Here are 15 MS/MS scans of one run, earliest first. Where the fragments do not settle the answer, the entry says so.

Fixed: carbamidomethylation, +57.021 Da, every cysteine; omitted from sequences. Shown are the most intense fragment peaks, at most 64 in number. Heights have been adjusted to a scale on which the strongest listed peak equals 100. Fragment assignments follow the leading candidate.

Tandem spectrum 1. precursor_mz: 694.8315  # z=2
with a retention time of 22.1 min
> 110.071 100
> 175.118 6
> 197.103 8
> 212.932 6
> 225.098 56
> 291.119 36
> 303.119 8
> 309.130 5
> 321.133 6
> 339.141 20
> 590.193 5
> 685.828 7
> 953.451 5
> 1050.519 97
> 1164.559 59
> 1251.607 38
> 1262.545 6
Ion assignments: {"y1": 175.118, "y9": 1050.519, "y10": 1164.559, "b2": 225.098, "b3": 339.141, "b3-H2O": 321.133, "a2": 197.103, "precursor-H2O²⁺": 685.828, "imm. H": 110.071}
Interpretation: HSNPNETTIYGR
Certainty: 0.90
Precursor error: +0.3 ppm
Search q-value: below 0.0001
Neutral mass: 1387.648 Da

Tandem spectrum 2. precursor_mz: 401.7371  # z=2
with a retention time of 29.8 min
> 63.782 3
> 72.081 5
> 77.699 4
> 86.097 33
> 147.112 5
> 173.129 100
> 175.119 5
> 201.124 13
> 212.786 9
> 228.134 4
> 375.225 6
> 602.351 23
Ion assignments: {"y1": 147.112, "y3": 375.225, "y6": 602.351, "b2": 201.124, "a2": 173.129, "internal AGV": 228.134, "imm. V": 72.081, "imm. L/I": 86.097}
Interpretation: SIAGVVEK
Certainty: 0.90
Precursor error: +0.0 ppm
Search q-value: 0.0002
Neutral mass: 801.460 Da

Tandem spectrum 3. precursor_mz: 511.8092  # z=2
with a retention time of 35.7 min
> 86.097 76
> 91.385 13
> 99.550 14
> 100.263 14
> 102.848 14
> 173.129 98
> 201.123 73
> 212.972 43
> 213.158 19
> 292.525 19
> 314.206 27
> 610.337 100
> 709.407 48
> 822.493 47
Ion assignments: {"y6": 610.337, "y7": 709.407, "y8": 822.493, "b2": 201.123, "b3": 314.206, "a2": 173.129, "internal LV": 213.158, "imm. L/I": 86.097}
Interpretation: SILVVAHAGR
Certainty: 0.90
Precursor error: +0.6 ppm
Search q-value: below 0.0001
Neutral mass: 1021.604 Da

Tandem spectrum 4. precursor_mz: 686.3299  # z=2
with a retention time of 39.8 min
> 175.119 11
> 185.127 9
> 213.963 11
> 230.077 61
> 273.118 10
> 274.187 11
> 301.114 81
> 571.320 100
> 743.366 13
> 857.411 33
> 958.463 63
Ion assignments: {"y1": 175.119, "y2": 274.187, "y5": 571.320, "y7": 743.366, "y8": 857.411, "y9": 958.463, "b2": 230.077, "b3": 301.114, "a3": 273.118, "internal AL": 185.127}
Interpretation: NDALTNGDPAEVR
Certainty: 0.99
Precursor error: +1.9 ppm
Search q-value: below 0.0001
Neutral mass: 1370.645 Da

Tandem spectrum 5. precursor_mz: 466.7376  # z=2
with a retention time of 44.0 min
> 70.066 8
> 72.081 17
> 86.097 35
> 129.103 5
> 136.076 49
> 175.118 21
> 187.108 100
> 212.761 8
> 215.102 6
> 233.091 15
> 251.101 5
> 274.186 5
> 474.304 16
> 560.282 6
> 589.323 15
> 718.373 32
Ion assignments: {"y1": 175.118, "y2": 274.186, "y4": 474.304, "y5": 589.323, "y6": 718.373, "b2": 215.102, "a2": 187.108, "imm. V": 72.081, "imm. L/I": 86.097}
Interpretation: DVEDSIVR
Certainty: 0.99
Precursor error: -0.5 ppm
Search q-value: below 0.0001
Neutral mass: 931.461 Da

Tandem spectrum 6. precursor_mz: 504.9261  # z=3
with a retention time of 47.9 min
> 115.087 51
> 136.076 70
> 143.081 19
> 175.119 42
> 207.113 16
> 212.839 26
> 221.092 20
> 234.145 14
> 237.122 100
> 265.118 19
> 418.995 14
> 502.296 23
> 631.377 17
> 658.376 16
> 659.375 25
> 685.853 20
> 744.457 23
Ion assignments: {"y1": 175.119, "y4": 502.296, "y11²⁺": 685.853, "b2": 143.081, "a2": 115.087}
Interpretation: AAELREEPDVLDR
Certainty: 0.90
Precursor error: -1.0 ppm
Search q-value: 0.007
Neutral mass: 1511.756 Da

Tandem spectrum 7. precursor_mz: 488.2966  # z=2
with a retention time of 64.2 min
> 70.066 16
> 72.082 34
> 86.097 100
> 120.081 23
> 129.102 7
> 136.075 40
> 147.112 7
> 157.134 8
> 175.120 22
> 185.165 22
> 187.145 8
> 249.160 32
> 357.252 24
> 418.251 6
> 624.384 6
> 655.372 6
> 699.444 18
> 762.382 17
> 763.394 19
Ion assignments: {"y1": 147.112, "y3": 357.252, "y7": 699.444, "y1-H2O": 129.102, "a2": 249.160, "imm. P": 70.066, "imm. L/I": 86.097, "imm. Y": 136.075}
Interpretation: LYATGLPLK
Certainty: 0.90
Precursor error: -1.5 ppm
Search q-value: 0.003
Neutral mass: 974.579 Da

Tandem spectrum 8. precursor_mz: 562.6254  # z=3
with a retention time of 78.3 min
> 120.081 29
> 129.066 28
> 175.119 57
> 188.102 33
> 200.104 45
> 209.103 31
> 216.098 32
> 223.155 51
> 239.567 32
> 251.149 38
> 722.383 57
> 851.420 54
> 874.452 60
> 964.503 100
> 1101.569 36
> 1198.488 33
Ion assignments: {"y1": 175.119, "y3²⁺": 188.102, "y6": 722.383, "y7": 851.420, "y9": 1101.569, "b2": 216.098, "internal AQ": 200.104, "internal AH": 209.103, "internal HL-CO": 223.155, "internal HL": 251.149, "imm. F": 120.081}
Interpretation: NTAQVAHLESFLAER
Certainty: 0.90
Precursor error: +0.6 ppm
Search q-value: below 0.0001
Neutral mass: 1684.854 Da

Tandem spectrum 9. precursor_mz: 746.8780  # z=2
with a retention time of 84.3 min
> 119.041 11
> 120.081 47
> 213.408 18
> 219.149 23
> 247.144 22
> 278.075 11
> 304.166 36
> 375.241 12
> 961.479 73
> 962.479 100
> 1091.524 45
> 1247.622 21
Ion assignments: {"y9": 961.479, "b2": 247.144, "b3": 304.166, "a2": 219.149, "imm. F": 120.081}
Interpretation: VFGVEPSEVTAAMR
Certainty: 0.60
Neutral mass: 1491.741 Da

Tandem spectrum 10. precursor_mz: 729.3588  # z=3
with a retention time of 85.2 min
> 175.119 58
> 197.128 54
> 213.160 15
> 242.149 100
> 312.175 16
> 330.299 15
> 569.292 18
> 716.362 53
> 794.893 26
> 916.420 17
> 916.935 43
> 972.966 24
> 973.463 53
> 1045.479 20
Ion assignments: {"y1": 175.119, "y2": 312.175, "y4": 569.292, "y5": 716.362, "y8": 1045.479, "y15²⁺": 916.420, "y16²⁺": 972.966, "b3": 242.149, "internal VL": 213.160, "y16²⁺ isotope": 973.463}
Interpretation: AAVLEDLGRTDEAEFWAHR
Certainty: 0.90
Precursor error: -0.3 ppm
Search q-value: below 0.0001
Neutral mass: 2185.055 Da

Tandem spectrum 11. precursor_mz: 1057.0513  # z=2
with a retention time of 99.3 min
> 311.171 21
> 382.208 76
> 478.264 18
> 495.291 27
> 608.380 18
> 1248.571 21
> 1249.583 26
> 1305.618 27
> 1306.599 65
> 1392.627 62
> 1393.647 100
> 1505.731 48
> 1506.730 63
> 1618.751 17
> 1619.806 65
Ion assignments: {"y12": 1248.571, "y13": 1305.618, "y14": 1392.627, "y15": 1505.731, "b3": 311.171, "b4": 382.208, "b5": 495.291, "b6": 608.380, "b5-NH3": 478.264, "y12 isotope": 1249.583, "y15 isotope": 1506.730}
Interpretation: NPVAIILSGGPSSVYEEGAPR
Certainty: 0.90
Precursor error: +1.4 ppm
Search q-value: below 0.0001
Protein: Glutamine-hydrolyzing GMP synthase (guaA, A0ACD4B9A3)
Neutral mass: 2112.088 Da

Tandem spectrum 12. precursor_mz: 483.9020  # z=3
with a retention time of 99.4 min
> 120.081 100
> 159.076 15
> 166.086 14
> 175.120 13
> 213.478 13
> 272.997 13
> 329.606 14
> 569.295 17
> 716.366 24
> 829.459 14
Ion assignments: {"y1": 175.120, "y4": 569.295, "y5": 716.366, "y6": 829.459, "b2": 159.076, "imm. F": 120.081}
Interpretation: TGFEDALFHAWR
Certainty: 0.90
Precursor error: +0.3 ppm
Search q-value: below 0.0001
Protein: 3-isopropylmalate dehydratase small subunit (leuD, A0ACD4B1Q0)
Neutral mass: 1448.684 Da

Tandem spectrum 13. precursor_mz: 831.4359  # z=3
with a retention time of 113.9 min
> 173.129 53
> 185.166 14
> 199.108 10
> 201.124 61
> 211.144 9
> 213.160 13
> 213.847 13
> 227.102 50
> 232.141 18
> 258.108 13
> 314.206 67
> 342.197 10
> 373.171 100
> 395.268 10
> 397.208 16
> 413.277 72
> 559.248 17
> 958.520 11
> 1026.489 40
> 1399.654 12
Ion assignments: {"y3": 373.171, "y4": 559.248, "b2": 201.124, "b3": 314.206, "b4": 413.277, "y2-H2O": 258.108, "b4-H2O": 395.268, "b18-H2O²⁺": 958.520, "a2": 173.129, "internal LV-CO": 185.166, "internal PE-CO": 199.108, "internal PL": 211.144, "internal LV": 213.160, "internal PE": 227.102, "internal PLGE": 397.208}
Interpretation: SILVVPLGESVPDEQKEIWPEQ
Certainty: 0.60
Neutral mass: 2491.286 Da

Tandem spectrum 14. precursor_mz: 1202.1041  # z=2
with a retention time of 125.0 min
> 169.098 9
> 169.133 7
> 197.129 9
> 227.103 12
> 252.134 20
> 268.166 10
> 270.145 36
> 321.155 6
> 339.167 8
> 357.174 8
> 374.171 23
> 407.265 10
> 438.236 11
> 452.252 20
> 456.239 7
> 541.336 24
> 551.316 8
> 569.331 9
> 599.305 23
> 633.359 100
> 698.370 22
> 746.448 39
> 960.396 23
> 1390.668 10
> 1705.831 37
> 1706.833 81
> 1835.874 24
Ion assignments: {"y3": 407.265, "y5": 633.359, "y6": 746.448, "y12": 1390.668, "y15": 1705.831, "b2": 197.129, "b3": 268.166, "b5": 456.239, "b6": 569.331, "b7": 698.370, "b5-H2O": 438.236, "b6-H2O": 551.316, "a2": 169.133, "a6": 541.336, "internal PA": 169.098, "internal EP": 227.103, "internal PAT-H2O": 252.134, "internal PAT": 270.145, "internal PATS": 357.174, "internal PEF": 374.171, "internal PATSIE": 599.305}
Interpretation: VPATSIEPAFADDDIDIPEFLK
Certainty: 0.90
Precursor error: +1.8 ppm
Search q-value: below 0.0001
Protein: Cell division protein FtsZ (ftsZ, A0ACD4BA80)
Neutral mass: 2402.194 Da

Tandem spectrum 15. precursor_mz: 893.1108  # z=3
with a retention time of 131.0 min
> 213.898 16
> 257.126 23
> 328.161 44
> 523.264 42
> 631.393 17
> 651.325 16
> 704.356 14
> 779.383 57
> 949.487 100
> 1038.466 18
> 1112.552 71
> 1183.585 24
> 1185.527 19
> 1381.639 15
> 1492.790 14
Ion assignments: {"y5": 523.264, "y6": 651.325, "y7": 779.383, "y9": 949.487, "y10": 1112.552, "y11": 1183.585, "y14": 1492.790, "b3": 257.126, "b4": 328.161, "b10": 1038.466, "b11": 1185.527, "b13": 1381.639}
Interpretation: AGQAVGYFEDFPVLAYGIQQGSGFR
Certainty: 0.90
Precursor error: +5.0 ppm
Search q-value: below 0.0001
Neutral mass: 2676.311 Da

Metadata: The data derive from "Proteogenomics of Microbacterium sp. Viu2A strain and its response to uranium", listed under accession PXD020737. Sample: Microbacterium sp. Proteins separated briefly by SDS-PAGE, excised as polyacrylamide bands, trypsin-digested; peptides analysed by nanoLC-MS/MS on a Q Exactive HF with a 180-min gradient. Recorded for this sample: strain: Viu2A. Protease used: trypsin. Instrument = Q Exactive HF.